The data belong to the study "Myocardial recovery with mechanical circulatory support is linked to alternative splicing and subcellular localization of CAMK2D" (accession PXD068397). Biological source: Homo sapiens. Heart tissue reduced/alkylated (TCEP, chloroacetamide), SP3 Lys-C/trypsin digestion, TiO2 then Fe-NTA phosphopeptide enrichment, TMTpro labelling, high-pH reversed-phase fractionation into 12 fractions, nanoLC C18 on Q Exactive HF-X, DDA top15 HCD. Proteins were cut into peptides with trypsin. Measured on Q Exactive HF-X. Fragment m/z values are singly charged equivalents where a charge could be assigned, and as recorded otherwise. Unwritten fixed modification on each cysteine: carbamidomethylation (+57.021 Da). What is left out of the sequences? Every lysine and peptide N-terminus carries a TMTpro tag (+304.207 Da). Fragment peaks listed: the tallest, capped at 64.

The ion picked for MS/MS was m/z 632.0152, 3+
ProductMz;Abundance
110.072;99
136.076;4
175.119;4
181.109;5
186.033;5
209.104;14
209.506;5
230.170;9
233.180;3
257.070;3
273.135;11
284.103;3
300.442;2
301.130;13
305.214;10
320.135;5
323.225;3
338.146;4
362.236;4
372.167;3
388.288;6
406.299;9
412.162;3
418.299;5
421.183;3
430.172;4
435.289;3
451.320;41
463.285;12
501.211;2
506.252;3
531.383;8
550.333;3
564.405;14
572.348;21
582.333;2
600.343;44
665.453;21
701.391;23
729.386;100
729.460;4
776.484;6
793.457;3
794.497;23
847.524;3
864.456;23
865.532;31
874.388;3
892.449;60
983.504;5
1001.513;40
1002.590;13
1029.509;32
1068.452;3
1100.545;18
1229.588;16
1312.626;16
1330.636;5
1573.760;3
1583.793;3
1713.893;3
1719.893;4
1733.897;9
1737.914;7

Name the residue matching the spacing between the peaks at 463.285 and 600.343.
The match is histidine (H): gap 137.058, residue mass 137.059.

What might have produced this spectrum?
GTHEYHAETIK
Posterior probability: 99%
Close rivals: none in contention

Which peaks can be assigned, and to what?
110.072 = imm H; 136.076 = imm Y; 181.109 = int. HA-CO; 209.104 = int. HA; 273.135 = int. YH-CO; 301.130 = int. YH; 305.214 = cleaved tag; 320.135 = int. HAE-H2O; 338.146 = int. HAE; 362.236 = b1; 372.167 = int. YHA; 412.162 = int. HEY-H2O; 430.172 = int. HEY; 435.289 = a2; 451.320 = y1; 463.285 = b2; 501.211 = int. EYHA; 506.252 = b6-H2O++; 564.405 = y2; 572.348 = a3; 582.333 = b3-H2O; 600.343 = b3; 665.453 = y3; 701.391 = a4; 729.386 = b4; 776.484 = y4-H2O; 794.497 = y4; 847.524 = y5-H2O; 864.456 = a5; 865.532 = y5; 892.449 = b5; 1001.513 = a6; 1002.590 = y6; 1029.509 = b6; 1100.545 = b7; 1229.588 = b8; 1312.626 = b9-H2O; 1330.636 = b9

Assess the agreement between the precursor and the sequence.
m/z (calc) = 632.0153; error = -0.2 ppm.